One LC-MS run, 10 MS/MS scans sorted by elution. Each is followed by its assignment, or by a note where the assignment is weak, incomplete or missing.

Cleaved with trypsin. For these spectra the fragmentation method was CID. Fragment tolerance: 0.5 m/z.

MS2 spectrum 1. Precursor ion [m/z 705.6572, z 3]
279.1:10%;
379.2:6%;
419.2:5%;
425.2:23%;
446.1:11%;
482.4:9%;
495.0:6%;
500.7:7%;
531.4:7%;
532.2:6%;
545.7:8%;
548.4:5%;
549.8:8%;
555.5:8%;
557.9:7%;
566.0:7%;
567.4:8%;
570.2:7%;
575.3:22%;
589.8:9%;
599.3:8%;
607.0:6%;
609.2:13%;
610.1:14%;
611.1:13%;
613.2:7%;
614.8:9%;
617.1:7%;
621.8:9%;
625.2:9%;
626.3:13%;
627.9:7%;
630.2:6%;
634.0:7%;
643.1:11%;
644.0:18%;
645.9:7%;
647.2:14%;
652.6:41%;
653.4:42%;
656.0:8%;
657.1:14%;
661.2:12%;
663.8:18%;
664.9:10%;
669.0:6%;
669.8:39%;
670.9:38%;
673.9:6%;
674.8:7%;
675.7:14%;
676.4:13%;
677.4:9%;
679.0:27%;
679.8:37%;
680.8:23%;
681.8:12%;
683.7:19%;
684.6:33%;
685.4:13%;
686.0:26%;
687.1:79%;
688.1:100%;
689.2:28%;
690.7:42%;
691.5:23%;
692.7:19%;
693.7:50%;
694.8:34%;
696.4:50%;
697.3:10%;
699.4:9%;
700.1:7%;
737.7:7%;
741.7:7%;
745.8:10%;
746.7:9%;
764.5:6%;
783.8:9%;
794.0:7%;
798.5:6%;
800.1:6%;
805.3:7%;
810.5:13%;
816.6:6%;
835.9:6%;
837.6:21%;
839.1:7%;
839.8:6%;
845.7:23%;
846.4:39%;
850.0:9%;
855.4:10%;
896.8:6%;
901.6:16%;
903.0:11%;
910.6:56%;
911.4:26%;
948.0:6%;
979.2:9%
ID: [+57.0215]-THEAEIVEGENHTYC[+57.0215]IR [55%] / TH[+57.0215]EAEIVEGENHTYC[+57.0215]IR [15%]
Too few site-determining ions to place the modification firmly.
Ion assignments (first sequence): 425.2 b3, 482.4 y7++, 575.3 y9++, 625.2 b5, 634.0 b11++, 653.4 y16+++, 745.8 y12++, 810.5 y13++, 910.6 y15++, 979.2 y16++

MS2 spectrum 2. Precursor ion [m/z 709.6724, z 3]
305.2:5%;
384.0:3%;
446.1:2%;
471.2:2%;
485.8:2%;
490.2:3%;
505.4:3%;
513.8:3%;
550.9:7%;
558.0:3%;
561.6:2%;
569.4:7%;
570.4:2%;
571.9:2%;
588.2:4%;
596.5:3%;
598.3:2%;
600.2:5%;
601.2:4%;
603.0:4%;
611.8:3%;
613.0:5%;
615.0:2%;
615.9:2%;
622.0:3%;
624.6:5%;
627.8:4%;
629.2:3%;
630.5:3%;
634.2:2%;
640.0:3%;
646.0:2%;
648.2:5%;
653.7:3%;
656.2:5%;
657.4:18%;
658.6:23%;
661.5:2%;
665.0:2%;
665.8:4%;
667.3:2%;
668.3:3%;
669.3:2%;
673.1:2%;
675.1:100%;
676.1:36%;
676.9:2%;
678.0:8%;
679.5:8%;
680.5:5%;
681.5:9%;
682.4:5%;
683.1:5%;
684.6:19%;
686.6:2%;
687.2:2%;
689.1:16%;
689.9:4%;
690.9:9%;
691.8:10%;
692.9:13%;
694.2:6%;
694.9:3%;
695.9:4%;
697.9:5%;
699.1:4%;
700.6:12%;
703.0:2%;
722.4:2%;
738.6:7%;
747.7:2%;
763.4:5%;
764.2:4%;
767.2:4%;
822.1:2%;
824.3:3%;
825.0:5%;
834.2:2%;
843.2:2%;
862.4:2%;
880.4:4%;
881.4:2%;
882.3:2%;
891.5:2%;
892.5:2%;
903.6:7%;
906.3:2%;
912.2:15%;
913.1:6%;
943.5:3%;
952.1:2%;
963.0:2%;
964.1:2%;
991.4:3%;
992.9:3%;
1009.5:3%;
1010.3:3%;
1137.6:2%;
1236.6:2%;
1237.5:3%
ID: [+57.0215]-YC[+57.0215]RDDIEQVKELTDTGK [25%] / YC[+57.0215]RD[+57.0215]DIEQVKELTDTGK [10%]
Too few site-determining ions to place the modification firmly.
Ion assignments (first sequence): 305.2 y3, 763.4 y7, 767.2 b5, 880.4 b6, 881.4 b6 isotope, 891.5 y8, 912.2 b14++, 1009.5 b7, 1137.6 b8, 1236.6 b9

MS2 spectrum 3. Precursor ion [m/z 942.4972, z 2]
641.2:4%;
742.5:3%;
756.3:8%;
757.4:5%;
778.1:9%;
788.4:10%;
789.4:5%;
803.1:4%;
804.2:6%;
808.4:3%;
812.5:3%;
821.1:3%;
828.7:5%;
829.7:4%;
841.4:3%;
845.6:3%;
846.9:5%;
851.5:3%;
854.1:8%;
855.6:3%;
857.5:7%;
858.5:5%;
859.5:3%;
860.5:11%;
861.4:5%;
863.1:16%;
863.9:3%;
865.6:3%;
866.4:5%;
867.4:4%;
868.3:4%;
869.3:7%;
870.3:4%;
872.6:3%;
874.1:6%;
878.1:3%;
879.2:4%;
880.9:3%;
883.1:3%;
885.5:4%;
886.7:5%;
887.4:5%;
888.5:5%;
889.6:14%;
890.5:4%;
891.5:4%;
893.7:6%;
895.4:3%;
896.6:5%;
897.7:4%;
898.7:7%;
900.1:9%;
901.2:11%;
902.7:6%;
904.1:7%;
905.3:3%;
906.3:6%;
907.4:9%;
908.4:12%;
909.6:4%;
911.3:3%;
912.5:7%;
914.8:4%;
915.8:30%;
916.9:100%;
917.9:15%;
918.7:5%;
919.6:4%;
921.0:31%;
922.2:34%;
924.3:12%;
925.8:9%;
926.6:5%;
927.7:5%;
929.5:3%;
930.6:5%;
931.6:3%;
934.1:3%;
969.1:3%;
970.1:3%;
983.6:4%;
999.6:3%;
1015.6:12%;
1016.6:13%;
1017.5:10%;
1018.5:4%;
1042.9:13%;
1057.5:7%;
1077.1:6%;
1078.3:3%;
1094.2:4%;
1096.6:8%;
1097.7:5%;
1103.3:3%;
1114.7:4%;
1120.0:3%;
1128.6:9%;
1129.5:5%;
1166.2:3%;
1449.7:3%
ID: [+57.0215]-AEQVDGVINLGNSLIER [35%]
Ion assignments: 756.3 b7, 757.4 b7 isotope, 788.4 y7, 789.4 y7 isotope, 1015.6 y9, 1096.6 b10, 1097.7 b10 isotope, 1128.6 y10, 1129.5 y10 isotope

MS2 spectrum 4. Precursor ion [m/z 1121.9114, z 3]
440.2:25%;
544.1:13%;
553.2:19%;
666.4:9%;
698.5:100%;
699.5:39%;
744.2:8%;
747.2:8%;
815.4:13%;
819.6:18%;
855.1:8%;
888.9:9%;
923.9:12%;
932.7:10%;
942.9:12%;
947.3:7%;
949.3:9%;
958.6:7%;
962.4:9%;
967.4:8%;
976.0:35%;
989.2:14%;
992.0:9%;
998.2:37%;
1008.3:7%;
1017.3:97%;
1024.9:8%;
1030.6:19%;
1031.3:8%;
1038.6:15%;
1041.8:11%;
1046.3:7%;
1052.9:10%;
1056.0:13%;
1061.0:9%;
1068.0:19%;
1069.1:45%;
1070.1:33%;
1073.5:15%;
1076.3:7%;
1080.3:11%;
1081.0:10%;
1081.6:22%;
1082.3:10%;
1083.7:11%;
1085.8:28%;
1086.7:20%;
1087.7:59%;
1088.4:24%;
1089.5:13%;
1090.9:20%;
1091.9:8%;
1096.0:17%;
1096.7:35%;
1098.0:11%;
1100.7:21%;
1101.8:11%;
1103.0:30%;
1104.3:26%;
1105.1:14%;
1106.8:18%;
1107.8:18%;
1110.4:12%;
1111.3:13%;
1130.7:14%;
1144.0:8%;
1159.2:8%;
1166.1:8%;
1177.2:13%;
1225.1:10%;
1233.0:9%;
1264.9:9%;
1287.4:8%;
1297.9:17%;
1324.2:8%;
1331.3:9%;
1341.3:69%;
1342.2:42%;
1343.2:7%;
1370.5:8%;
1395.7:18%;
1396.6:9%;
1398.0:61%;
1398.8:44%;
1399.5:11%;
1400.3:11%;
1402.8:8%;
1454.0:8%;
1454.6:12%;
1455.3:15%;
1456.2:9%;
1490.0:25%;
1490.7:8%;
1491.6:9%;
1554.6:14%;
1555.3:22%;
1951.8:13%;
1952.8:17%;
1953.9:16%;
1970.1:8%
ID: QAE[+57.0215]AILSNQEYTLAHLEPPDSLAAAEAGIRK [30%]
Ion assignments: 440.2 b4-NH3, 544.1 y11++ or y5, 553.2 b5-NH3, 666.4 b6-NH3, 698.5 y14++, 744.2 y7, 815.4 y8, 819.6 y16++, 855.1 b15-H2O++, 923.9 y18++, 976.0 b17-H2O++, 1030.6 y20++, 1082.3 b19++, 1130.7 b20-H2O++, 1297.9 y24++, 1341.3 y25++, 1395.7 y14, 1396.6 y14 isotope, 1398.0 y26++, 1454.6 y27++, 1490.0 y28++, 1490.7 a13

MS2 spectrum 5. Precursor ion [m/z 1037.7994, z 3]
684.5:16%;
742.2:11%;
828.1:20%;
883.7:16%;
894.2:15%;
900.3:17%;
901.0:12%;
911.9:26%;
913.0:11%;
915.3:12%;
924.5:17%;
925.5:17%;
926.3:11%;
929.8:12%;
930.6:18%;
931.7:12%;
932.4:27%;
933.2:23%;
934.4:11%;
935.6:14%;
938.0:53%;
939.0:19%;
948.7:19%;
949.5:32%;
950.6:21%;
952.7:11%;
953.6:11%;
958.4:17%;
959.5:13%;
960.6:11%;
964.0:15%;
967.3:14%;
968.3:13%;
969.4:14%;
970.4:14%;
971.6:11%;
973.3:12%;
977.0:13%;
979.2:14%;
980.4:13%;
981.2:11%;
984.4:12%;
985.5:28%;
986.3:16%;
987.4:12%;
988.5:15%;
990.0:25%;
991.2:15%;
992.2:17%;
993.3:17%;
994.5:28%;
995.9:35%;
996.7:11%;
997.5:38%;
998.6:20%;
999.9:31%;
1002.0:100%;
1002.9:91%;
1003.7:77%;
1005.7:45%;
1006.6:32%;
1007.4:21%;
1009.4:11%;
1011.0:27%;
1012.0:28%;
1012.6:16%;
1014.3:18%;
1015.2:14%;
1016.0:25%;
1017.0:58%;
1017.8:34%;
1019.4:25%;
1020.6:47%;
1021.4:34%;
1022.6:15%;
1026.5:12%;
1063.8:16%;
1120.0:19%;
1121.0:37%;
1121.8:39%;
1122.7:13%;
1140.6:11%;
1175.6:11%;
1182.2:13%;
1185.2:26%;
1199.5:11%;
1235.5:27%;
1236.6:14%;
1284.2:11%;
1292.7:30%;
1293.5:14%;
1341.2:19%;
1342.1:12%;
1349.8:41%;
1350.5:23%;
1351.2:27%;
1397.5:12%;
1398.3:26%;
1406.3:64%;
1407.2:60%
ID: LWLDNTENDLN[+0.9840]QGDDHGFSPLHWAC[+57.0215]R [30%] / LWLDNTENDLNQGDDHGFSPLHWAC[+57.0215]R at M+1 [20%] / LWLDNTENDLNQ[+0.9840]GDDHGFSPLHWAC[+57.0215]R [20%] / LWLDNTEN[+0.9840]DLNQGDDHGFSPLHWAC[+57.0215]R [10%]
Ion assignments (first sequence): 828.1 y14++, 949.5 y16++, 1026.5 y8, 1121.0 y19++, 1185.2 y20++, 1235.5 y21++, 1292.7 y22++

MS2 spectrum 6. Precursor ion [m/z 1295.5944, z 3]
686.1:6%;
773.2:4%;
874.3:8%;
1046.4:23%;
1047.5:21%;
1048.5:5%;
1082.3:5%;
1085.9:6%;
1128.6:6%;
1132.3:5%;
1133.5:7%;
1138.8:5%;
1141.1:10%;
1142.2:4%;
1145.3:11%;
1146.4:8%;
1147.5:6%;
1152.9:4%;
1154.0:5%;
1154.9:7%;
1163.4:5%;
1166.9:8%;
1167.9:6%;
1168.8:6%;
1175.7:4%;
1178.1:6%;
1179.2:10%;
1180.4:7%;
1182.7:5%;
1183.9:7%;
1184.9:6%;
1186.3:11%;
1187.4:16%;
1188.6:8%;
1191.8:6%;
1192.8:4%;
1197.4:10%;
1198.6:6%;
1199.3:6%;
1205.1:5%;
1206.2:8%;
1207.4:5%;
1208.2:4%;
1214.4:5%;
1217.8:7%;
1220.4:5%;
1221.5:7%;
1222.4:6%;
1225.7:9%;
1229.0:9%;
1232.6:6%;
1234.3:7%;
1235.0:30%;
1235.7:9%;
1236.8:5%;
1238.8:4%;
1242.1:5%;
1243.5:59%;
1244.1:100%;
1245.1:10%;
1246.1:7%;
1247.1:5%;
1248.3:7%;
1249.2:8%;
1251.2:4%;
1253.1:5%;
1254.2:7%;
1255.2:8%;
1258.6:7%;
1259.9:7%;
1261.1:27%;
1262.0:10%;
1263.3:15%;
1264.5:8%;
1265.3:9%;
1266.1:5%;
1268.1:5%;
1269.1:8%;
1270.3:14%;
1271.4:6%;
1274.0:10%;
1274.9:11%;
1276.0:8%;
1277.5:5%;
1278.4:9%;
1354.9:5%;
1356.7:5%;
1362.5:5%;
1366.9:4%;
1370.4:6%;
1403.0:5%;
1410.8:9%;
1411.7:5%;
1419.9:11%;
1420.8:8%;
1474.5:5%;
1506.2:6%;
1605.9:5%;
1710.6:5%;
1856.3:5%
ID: TPEELSAIKQVYEEEYGSNLEDDVVGDTSGYYQR at M+1 [75%]
Ion assignments: 686.1 y5, 773.2 y6, 874.3 y7, 1046.4 y9, 1141.1 b20++, 1145.3 y10, 1146.4 y10 isotope, 1186.3 y31+++, 1244.1 y11, 1245.1 y11 isotope, 1263.3 b22++ or y22++, 1410.8 b25-H2O++, 1419.9 b25++, 1474.5 y13

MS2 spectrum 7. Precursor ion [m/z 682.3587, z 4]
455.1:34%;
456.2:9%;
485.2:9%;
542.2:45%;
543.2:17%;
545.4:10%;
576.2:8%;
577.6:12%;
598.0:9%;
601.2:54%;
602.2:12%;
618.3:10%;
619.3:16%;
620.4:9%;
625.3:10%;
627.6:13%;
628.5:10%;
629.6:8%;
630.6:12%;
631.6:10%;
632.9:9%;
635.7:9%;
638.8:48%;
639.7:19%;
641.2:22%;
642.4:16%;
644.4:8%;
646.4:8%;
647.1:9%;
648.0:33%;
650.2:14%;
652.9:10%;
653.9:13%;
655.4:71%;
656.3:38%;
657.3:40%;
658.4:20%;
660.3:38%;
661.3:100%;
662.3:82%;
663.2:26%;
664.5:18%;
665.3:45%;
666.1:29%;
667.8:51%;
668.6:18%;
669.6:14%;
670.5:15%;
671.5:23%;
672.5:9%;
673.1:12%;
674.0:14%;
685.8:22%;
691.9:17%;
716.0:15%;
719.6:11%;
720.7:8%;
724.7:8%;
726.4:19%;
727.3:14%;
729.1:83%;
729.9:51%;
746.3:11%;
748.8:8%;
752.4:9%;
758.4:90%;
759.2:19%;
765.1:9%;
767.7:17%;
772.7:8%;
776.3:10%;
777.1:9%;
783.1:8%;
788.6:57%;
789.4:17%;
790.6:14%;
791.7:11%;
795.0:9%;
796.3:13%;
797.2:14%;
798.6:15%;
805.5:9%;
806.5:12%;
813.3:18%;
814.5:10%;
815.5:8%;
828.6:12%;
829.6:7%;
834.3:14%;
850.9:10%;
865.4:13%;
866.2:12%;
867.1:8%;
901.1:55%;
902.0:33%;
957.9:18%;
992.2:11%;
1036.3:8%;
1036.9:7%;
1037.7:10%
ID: KVADALANAAGHLDDLPGALSALSDLHA [99%]
Mods: none | Molecular formula: C118H192N34O40 | Backbone bonds with an ion: 9 of 27 | Residues whose order the peaks leave open: K1-A5, L6-L16, P17-G18, D25-A28
Ion assignments: 455.1 y4, 456.2 y4 isotope, 485.2 b5, 542.2 y5, 543.2 y5 isotope, 601.2 b19+++ or y18+++, 638.8 b20+++, 655.4 y6, 656.3 y6 isotope, 667.8 b21+++, 726.4 y7, 758.4 b24+++, 788.6 b16++, 813.3 y8, 814.5 y8 isotope, 865.4 b18++, 901.1 b19++, 1036.9 b22++

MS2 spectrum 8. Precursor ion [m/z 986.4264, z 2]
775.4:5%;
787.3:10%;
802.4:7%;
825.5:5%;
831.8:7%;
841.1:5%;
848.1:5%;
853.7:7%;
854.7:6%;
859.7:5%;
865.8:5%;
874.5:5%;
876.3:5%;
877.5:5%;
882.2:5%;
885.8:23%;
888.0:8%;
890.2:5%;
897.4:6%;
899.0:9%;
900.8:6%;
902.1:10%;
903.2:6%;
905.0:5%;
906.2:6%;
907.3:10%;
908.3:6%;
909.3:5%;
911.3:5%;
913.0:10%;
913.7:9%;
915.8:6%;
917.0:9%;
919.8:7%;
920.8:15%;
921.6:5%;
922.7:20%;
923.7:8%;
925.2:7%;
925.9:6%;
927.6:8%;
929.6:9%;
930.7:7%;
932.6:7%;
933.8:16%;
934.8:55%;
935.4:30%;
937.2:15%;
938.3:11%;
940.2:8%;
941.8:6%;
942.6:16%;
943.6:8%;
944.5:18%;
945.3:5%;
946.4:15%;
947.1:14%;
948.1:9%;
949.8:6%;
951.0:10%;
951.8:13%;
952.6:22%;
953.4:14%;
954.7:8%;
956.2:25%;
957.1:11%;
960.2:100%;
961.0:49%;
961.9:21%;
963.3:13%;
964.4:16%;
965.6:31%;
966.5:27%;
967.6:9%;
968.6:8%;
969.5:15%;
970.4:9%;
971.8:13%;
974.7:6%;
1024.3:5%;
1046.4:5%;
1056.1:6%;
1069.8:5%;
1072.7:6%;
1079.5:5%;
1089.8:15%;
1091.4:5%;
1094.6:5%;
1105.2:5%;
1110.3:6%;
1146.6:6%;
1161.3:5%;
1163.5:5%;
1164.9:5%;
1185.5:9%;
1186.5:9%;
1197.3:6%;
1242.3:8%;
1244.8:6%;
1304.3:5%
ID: none found

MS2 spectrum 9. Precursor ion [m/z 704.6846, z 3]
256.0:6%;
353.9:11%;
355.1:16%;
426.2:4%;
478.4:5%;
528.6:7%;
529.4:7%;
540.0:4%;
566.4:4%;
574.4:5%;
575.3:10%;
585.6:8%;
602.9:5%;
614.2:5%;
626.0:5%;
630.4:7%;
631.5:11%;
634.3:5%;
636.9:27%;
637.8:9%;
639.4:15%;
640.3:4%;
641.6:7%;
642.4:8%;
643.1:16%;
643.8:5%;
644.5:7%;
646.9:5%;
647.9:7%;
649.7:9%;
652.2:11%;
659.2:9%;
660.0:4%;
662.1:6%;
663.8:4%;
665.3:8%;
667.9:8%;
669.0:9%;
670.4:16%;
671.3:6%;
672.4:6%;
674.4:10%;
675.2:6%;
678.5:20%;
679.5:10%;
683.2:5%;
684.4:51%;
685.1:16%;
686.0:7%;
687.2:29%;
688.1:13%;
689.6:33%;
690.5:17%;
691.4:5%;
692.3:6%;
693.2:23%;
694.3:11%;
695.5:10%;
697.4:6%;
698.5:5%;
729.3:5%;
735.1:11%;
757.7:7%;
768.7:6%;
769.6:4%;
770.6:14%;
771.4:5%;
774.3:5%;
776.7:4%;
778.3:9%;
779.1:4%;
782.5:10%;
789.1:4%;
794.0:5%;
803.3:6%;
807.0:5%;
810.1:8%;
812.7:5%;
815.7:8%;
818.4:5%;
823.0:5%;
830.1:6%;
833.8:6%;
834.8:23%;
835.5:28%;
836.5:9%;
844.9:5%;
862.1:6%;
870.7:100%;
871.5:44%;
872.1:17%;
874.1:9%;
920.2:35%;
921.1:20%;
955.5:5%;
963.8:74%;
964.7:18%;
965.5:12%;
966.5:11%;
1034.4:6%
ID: no confident match

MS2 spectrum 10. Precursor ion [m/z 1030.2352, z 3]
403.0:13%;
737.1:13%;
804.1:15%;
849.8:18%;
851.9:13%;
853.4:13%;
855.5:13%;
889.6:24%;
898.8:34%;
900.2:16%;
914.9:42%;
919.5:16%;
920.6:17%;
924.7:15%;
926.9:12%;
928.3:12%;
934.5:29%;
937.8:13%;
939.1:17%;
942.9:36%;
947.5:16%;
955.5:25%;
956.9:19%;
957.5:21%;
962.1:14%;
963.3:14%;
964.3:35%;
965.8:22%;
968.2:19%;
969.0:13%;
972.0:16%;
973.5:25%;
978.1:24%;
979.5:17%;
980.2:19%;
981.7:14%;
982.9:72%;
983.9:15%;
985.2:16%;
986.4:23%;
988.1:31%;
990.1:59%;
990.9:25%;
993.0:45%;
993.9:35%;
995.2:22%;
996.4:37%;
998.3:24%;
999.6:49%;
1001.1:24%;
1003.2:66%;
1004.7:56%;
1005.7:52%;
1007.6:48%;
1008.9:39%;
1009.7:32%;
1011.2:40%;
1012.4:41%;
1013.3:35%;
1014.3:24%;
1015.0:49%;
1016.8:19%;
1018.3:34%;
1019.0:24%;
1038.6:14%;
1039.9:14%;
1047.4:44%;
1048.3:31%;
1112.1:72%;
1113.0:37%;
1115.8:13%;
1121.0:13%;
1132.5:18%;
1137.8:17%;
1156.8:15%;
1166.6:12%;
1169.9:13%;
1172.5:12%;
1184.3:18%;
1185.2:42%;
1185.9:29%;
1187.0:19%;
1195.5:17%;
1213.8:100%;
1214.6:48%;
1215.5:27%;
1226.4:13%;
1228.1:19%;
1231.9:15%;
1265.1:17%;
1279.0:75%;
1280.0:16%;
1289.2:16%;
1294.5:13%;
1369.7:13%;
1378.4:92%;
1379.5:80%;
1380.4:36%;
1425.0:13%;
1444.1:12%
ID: [+57.0215]-YISLEGFEQPVAVFLGVPFAKPPLGSLR [35%]
Ion assignments: 849.8 y16++, 934.5 y18++, 982.9 y19++, 996.4 b8, 1047.4 y20++, 1185.2 y22++, 1213.8 y23++, 1378.4 y26++